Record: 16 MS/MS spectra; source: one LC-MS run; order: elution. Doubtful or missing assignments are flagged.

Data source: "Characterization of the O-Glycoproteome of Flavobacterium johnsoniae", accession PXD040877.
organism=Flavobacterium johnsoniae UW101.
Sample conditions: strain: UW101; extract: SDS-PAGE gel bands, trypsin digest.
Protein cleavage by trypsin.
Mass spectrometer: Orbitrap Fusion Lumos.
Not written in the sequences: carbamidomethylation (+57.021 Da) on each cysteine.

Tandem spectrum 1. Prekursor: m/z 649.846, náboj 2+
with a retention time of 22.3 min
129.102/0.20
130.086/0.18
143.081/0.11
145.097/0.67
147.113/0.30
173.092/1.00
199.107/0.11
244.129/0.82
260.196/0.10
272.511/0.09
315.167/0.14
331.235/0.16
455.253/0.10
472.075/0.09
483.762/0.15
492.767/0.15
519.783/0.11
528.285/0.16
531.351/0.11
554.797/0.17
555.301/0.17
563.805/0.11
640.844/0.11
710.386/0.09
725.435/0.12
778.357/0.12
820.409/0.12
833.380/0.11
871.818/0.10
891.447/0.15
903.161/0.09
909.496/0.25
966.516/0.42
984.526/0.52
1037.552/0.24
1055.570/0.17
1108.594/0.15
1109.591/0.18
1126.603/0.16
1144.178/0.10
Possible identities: {"TAAAGW[Oxidation]GHTVALK": 0.75, "anything else": 0.25}
Ions assigned: 147.113 (y1), 260.196 (y2), 331.235 (y3), 531.351 (y5), 725.435 (y7), 984.526 (y9), 492.767 (y9^2+), 1055.570 (y10), 528.285 (y10^2+), 1126.603 (y11), 563.805 (y11^2+), 173.092 (b2), 244.129 (b3), 315.167 (b4), 129.102 (y1-18), 130.086 (y1-17), 909.496 (y8-18), 455.253 (y8-18^2+), 966.516 (y9-18), 483.762 (y9-18^2+), 1037.552 (y10-18), 1108.594 (y11-18), 554.797 (y11-18^2+), 145.097 (a2), 640.844 (p-18^2+), 143.081 (AA internal), 555.301 (y11-18^2+ isotope), 1109.591 (y11-18 isotope)

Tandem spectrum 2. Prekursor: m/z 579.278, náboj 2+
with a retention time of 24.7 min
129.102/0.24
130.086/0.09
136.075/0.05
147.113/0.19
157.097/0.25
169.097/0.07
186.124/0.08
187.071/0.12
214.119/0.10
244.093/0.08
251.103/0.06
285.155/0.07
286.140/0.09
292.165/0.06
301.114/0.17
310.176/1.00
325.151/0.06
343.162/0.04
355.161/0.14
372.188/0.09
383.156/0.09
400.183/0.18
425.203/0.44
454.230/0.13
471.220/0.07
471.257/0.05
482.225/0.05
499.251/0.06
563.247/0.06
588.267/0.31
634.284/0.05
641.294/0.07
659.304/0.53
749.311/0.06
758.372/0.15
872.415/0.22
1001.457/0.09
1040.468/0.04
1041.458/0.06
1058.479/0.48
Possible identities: {"VGENVAYN[Deamidated]YK": 0.99}
Ions assigned: 147.113 (y1), 310.176 (y2), 425.203 (y3), 588.267 (y4), 659.304 (y5), 758.372 (y6), 872.415 (y7), 1001.457 (y8), 1058.479 (y9), 157.097 (b2), 286.140 (b3), 400.183 (b4), 499.251 (b5), 130.086 (y1-17), 292.165 (y2-18), 1040.468 (y9-18), 1041.458 (y9-17), 383.156 (b4-17), 482.225 (b5-17), 129.102 (a2), 372.188 (a4), 471.257 (a5), 186.124 (NV-28 internal), 187.071 (GE internal), 214.119 (NV internal), 244.093 (EN internal), 285.155 (NVA internal), 301.114 (GEN internal), 325.151 (ENV-18 internal), 343.162 (ENV internal), 136.075 (imm Y)

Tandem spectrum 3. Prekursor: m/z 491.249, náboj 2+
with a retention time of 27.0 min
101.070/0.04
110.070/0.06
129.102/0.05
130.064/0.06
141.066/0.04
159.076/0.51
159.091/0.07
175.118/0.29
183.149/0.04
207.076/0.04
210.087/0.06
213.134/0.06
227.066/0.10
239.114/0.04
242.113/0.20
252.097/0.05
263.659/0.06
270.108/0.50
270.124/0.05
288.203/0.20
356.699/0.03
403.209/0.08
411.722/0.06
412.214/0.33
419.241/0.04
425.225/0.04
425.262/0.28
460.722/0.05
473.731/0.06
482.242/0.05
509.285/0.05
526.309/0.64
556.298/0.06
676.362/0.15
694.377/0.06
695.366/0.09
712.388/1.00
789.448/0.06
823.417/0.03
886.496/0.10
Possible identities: {"[Delta:H(2)C(2)]-DQWTHLR": 0.85, "anything else": 0.15}
Ions assigned: 175.118 (y1), 288.203 (y2), 425.262 (y3), 526.309 (y4), 263.659 (y4^2+), 712.388 (y5), 356.699 (y5^2+), 270.108 (b2), 509.285 (y4-17), 694.377 (y5-18), 695.366 (y5-17), 823.417 (y6-17), 411.722 (y6-18^2+), 412.214 (y6-17^2+), 252.097 (b2-18), 242.113 (a2), 482.242 (p-18^2+), 239.114 (TH internal), 101.070 (imm Q), 110.070 (imm H), 159.091 (imm W)

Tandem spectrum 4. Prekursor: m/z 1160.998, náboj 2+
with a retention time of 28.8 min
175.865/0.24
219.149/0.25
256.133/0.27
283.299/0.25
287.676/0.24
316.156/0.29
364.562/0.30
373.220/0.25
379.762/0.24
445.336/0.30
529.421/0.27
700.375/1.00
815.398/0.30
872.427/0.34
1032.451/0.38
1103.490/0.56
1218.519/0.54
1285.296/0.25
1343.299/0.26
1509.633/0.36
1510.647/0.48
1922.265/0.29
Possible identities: {"FVNNSSYYQDACGN[Deamidated]NVNTPR": 0.80, "FVNNSSYYQDACGNNVN[Deamidated]TPR": 0.05, "anything else": 0.15}
Ions assigned (first sequence): 373.220 (y3), 700.375 (y6), 815.398 (y7), 872.427 (y8), 1032.451 (y9), 1509.633 (y13), 1103.490 (b9), 1218.519 (b10), 219.149 (a2), 1510.647 (y13 isotope)

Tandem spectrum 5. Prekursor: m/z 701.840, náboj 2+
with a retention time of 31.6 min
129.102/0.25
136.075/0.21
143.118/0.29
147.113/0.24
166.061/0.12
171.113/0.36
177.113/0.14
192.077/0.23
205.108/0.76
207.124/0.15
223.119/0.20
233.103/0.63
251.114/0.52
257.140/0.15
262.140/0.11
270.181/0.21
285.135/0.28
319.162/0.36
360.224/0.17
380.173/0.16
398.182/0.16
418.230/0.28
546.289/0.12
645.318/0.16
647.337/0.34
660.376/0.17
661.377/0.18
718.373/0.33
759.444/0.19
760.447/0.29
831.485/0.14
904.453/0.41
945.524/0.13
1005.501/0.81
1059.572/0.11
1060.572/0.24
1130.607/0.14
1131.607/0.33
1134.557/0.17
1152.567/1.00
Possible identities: {"[Acetyl]-AHFTWATQVGDK": 0.80, "anything else": 0.20}
Ions assigned: 147.113 (y1), 262.140 (y2), 319.162 (y3), 418.230 (y4), 546.289 (y5), 647.337 (y6), 718.373 (y7), 904.453 (y8), 1005.501 (y9), 1152.567 (y10), 645.318 (y11^2+), 251.114 (b2), 398.182 (b3), 129.102 (y1-18), 1134.557 (y10-18), 233.103 (b2-18), 380.173 (b3-18), 223.119 (a2), 257.140 (HF-28 internal), 285.135 (HF internal)

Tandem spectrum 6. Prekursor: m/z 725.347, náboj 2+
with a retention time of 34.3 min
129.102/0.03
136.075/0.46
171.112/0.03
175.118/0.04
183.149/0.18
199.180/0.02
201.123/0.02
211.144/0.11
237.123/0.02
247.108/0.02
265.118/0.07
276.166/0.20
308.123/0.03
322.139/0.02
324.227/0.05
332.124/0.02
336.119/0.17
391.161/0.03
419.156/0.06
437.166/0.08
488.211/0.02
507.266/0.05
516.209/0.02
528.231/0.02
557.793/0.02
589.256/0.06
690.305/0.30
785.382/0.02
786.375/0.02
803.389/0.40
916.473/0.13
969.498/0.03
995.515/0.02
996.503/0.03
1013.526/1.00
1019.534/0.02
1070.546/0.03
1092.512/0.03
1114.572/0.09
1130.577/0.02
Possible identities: {"DGYTPILTTN[Ammonia-loss]DTR": 0.70, "anything else": 0.30}
Ions assigned: 175.118 (y1), 276.166 (y2), 488.211 (y4), 589.256 (y5), 690.305 (y6), 803.389 (y7), 916.473 (y8), 1013.526 (y9), 507.266 (y9^2+), 1114.572 (y10), 557.793 (y10^2+), 336.119 (b3), 437.166 (b4), 785.382 (y7-18), 995.515 (y9-18), 996.503 (y9-17), 419.156 (b4-18), 516.209 (b5-18), 308.123 (a3), 183.149 (PI-28 internal), 211.144 (PI internal), 237.123 (YT-28 internal), 247.108 (YT-18 internal), 265.118 (YT internal), 322.139 (GYT internal), 324.227 (PIL internal), 136.075 (imm Y)

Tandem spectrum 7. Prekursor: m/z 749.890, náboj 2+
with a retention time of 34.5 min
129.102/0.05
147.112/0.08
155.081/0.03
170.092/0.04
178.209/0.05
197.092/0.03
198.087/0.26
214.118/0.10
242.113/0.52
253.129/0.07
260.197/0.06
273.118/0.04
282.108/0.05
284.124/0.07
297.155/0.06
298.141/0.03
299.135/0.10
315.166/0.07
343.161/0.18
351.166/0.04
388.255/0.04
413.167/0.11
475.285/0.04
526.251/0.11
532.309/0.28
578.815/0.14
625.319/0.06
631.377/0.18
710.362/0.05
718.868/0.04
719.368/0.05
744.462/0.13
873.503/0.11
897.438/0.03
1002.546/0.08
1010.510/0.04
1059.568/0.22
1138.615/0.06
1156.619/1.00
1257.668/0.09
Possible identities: {"[Delta:H(2)C(2)]-TNTPGEELVGSQLK": 0.80, "anything else": 0.20}
Ions assigned: 147.112 (y1), 260.197 (y2), 388.255 (y3), 475.285 (y4), 532.309 (y5), 631.377 (y6), 744.462 (y7), 873.503 (y8), 1002.546 (y9), 1059.568 (y10), 1156.619 (y11), 578.815 (y11^2+), 1257.668 (y12), 242.113 (b2), 343.161 (b3), 129.102 (y1-18), 1138.615 (y11-18), 214.118 (a2), 315.166 (a3), 155.081 (PG internal), 273.118 (GSQ internal), 284.124 (PGE internal), 413.167 (PGEE internal), 526.251 (PGEEL internal), 625.319 (PGEELV internal)

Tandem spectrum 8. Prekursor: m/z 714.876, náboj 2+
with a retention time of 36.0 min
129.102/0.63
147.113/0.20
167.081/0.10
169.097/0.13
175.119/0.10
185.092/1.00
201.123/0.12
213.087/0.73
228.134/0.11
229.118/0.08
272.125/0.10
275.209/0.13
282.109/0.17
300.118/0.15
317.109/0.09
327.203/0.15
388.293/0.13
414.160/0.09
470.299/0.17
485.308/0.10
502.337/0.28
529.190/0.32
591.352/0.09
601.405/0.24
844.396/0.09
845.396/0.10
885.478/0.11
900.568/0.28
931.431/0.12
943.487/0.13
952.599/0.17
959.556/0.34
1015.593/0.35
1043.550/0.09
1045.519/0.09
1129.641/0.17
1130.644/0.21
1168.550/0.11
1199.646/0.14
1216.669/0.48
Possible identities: {"[Delta:H(2)C(2)]-DASNDWLVNLKK": 0.85, "anything else": 0.15}
Ions assigned: 147.113 (y1), 275.209 (y2), 388.293 (y3), 502.337 (y4), 601.405 (y5), 900.568 (y7), 1015.593 (y8), 1129.641 (y9), 1216.669 (y10), 213.087 (b2), 300.118 (b3), 414.160 (b4), 529.190 (b5), 129.102 (y1-18), 485.308 (y4-17), 1199.646 (y10-17), 282.109 (b3-18), 185.092 (a2), 272.125 (a3), 228.134 (NL internal), 317.109 (SND internal), 327.203 (LVN internal), 1130.644 (y9 isotope)

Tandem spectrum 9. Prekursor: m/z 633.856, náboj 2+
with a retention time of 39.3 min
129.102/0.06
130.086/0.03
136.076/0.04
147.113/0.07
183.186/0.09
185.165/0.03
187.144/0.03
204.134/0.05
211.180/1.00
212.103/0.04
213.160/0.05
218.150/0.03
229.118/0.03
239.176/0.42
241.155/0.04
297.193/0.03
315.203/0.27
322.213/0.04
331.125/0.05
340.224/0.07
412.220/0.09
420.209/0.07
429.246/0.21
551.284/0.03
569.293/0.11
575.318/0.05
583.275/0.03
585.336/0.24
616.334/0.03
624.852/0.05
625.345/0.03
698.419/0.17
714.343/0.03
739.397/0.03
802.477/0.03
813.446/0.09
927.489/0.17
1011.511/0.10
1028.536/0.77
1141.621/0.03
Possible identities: {"[Delta:H(2)C(2)]-VLTNDLGVNPAK": 0.75, "anything else": 0.25}
Ions assigned: 147.113 (y1), 218.150 (y2), 315.203 (y3), 429.246 (y4), 585.336 (y6), 698.419 (y7), 813.446 (y8), 927.489 (y9), 1028.536 (y10), 1141.621 (y11), 239.176 (b2), 340.224 (b3), 569.293 (b5), 739.397 (b7), 129.102 (y1-18), 130.086 (y1-17), 297.193 (y3-18), 412.220 (y4-17), 1011.511 (y10-17), 322.213 (b3-18), 551.284 (b5-18), 211.180 (a2), 624.852 (p-18^2+), 625.345 (p-17^2+), 212.103 (NP internal), 229.118 (DL internal), 331.125 (TND internal)

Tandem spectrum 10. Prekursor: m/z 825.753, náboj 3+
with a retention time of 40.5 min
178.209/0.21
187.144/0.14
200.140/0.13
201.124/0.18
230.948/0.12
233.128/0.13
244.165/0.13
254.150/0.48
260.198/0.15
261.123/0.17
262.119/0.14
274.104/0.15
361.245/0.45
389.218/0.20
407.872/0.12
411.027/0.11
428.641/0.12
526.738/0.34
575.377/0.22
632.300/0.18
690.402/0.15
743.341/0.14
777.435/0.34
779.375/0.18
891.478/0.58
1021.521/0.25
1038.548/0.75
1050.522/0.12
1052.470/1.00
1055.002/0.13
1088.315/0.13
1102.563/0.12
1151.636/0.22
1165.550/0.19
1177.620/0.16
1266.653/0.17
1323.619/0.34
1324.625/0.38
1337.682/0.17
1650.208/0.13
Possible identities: {"ASIPYKENFSADIFNSDTITLK with an M+1 precursor": 0.99}
Ions assigned: 260.198 (y2), 361.245 (y3), 575.377 (y5), 690.402 (y6), 777.435 (y7), 389.218 (y7^2+), 891.478 (y8), 1038.548 (y9), 1151.636 (y10), 1266.653 (y11), 1337.682 (y12), 1050.522 (b9), 1323.619 (b12), 1021.521 (y9-17), 254.150 (b3-18), 244.165 (a3), 201.124 (SI internal), 233.128 (PY-28 internal), 261.123 (PY internal), 262.119 (NF internal), 274.104 (SAD internal), 632.300 (PYKEN internal), 779.375 (PYKENF internal), 1324.625 (b12 isotope)

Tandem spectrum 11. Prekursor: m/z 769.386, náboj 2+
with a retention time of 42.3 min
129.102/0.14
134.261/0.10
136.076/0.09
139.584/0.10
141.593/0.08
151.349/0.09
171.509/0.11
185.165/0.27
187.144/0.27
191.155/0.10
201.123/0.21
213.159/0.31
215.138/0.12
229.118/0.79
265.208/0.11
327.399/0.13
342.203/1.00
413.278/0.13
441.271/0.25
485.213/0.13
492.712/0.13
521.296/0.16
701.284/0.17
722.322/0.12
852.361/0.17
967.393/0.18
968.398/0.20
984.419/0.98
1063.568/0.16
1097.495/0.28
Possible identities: {"VELVLPWTDNTHN": 0.50, "VEIVLPWTDNTHN": 0.50}
Ions assigned (first sequence): 485.213 (y4), 701.284 (y6), 984.419 (y8), 492.712 (y8^2+), 1097.495 (y9), 229.118 (b2), 342.203 (b3), 441.271 (b4), 967.393 (y8-17), 201.123 (a2), 413.278 (a4), 185.165 (LV-28 internal), 213.159 (LV internal), 968.398 (y8-17 isotope)

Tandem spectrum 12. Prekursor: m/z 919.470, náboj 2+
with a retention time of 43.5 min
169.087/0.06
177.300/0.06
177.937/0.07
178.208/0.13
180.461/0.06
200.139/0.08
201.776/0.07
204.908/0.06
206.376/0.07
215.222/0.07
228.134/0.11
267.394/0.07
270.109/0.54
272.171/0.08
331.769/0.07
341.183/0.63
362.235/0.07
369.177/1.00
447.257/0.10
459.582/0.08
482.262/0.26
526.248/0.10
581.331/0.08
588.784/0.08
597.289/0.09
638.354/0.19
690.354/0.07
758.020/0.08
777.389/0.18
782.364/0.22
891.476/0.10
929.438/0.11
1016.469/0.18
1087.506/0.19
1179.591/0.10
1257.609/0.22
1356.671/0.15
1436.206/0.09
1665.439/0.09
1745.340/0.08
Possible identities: {"[Delta:H(2)C(2)]-AGDVIVGLASFGQASYEK": 0.90}
Ions assigned: 526.248 (y4), 597.289 (y5), 782.364 (y7), 929.438 (y8), 1016.469 (y9), 1087.506 (y10), 1257.609 (y12), 1356.671 (y13), 270.109 (b3), 369.177 (b4), 482.262 (b5), 581.331 (b6), 638.354 (b7), 341.183 (a4)

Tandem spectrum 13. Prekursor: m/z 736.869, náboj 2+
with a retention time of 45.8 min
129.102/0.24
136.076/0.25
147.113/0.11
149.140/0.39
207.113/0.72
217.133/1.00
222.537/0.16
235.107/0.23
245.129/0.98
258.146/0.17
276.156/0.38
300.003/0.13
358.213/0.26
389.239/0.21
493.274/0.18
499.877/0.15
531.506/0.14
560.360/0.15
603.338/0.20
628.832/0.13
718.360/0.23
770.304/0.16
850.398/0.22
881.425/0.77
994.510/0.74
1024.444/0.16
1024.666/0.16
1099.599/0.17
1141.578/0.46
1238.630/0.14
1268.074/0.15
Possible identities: unassigned

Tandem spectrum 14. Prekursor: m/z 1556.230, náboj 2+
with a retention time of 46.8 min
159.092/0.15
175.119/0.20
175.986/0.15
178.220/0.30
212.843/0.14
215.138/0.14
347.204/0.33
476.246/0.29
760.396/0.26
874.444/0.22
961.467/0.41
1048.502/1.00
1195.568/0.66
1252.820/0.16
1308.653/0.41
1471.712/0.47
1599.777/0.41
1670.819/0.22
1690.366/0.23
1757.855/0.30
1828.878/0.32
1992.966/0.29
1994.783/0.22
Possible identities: {"TLAGPTWNDYYASAQYLFSSNGNIETAR with an M+1 precursor": 0.98}
Ions assigned: 175.119 (y1), 347.204 (y3), 476.246 (y4), 760.396 (y7), 874.444 (y8), 961.467 (y9), 1048.502 (y10), 1195.568 (y11), 1308.653 (y12), 1471.712 (y13), 1599.777 (y14), 1670.819 (y15), 1757.855 (y16), 1828.878 (y17), 215.138 (b2), 159.092 (imm W)

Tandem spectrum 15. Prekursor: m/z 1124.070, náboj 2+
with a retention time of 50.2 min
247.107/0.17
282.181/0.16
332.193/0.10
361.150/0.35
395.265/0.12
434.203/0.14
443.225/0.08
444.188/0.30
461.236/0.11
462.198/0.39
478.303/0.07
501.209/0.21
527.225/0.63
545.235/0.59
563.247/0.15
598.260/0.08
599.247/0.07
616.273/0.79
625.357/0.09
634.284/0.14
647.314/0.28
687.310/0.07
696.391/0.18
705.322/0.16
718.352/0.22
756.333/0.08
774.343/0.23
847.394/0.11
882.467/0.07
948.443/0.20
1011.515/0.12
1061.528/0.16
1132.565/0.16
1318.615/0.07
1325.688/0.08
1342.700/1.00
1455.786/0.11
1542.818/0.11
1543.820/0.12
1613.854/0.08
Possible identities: {"[Delta:H(2)C(2)]-YGNTTAASIPIALTEAWEQGK": 0.90}
Ions assigned: 332.193 (y3), 461.236 (y4), 647.314 (y5), 718.352 (y6), 847.394 (y7), 948.443 (y8), 1061.528 (y9), 1132.565 (y10), 1342.700 (y12), 1455.786 (y13), 1542.818 (y14), 1613.854 (y15), 247.107 (b2), 361.150 (b3), 462.198 (b4), 563.247 (b5), 634.284 (b6), 705.322 (b7), 443.225 (y4-18), 444.188 (b4-18), 545.235 (b5-18), 616.273 (b6-18), 687.310 (b7-18), 774.343 (b8-18), 434.203 (a4), 282.181 (PIA internal), 395.265 (IPIA internal), 501.209 (WEQG internal), 625.357 (PIALTE internal), 1543.820 (y14 isotope)

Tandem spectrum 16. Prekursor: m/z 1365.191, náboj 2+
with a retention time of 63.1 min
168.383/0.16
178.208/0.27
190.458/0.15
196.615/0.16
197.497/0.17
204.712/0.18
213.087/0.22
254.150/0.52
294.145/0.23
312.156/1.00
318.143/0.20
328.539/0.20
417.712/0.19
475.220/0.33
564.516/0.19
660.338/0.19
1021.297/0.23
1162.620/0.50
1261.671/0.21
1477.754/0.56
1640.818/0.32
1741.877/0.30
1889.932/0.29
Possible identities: {"DPVYPGVLFTYSEVEFLLAE[Methyl]AAER": 0.20, "DPVYPGVLFTYSEVEFLLAEAAE[Methyl]R": 0.20, "anything else": 0.60}
Ions assigned (first sequence): 660.338 (y6), 1162.620 (y10), 1261.671 (y11), 1477.754 (y13), 1640.818 (y14), 1741.877 (y15), 213.087 (b2), 312.156 (b3), 475.220 (b4), 294.145 (b3-18), 254.150 (PGV internal), 318.143 (YPG internal)